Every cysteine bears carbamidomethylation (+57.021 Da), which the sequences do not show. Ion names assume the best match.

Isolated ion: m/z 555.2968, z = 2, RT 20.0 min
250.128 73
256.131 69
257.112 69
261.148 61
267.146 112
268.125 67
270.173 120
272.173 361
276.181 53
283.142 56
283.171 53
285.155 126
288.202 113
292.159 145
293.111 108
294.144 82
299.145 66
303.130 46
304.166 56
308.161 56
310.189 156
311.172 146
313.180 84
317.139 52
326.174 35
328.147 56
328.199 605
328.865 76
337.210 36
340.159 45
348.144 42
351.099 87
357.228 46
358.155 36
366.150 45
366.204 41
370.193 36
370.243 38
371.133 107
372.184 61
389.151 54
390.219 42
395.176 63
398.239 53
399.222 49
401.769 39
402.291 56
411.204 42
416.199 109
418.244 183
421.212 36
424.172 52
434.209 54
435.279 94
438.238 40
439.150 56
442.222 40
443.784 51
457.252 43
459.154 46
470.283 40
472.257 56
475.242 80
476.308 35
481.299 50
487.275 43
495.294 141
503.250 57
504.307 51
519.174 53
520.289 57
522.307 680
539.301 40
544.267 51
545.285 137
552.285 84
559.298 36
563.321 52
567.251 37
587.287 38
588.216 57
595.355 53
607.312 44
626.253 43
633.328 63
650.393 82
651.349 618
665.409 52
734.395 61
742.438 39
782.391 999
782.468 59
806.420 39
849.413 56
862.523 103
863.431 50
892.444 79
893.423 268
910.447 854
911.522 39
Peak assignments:
* 288.20 = y2
* 435.28 = y3
* 522.31 = y4
* 651.35 = y5
* 326.17 = y5++
* 782.39 = y6
* 910.45 = y7
* 328.20 = b3
* 418.24 = y3-NH3
* 633.33 = y5-H2O
* 892.44 = y7-H2O
* 893.42 = y7-NH3
* 310.19 = b3-H2O
* 311.17 = b3-NH3
* 389.15 = QME internal
Potential peptides:
1. AKQMESFLR | 0.99
Chemical formula: C48H80N14O14S; Bond coverage: 6 of 8; Observed mass: 1108.579 Da

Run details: The sample analysed here came from Hordeum vulgare. Conditions of this sample: strain: Morex. Proteolysis was carried out with trypsin. Data were collected on maXis.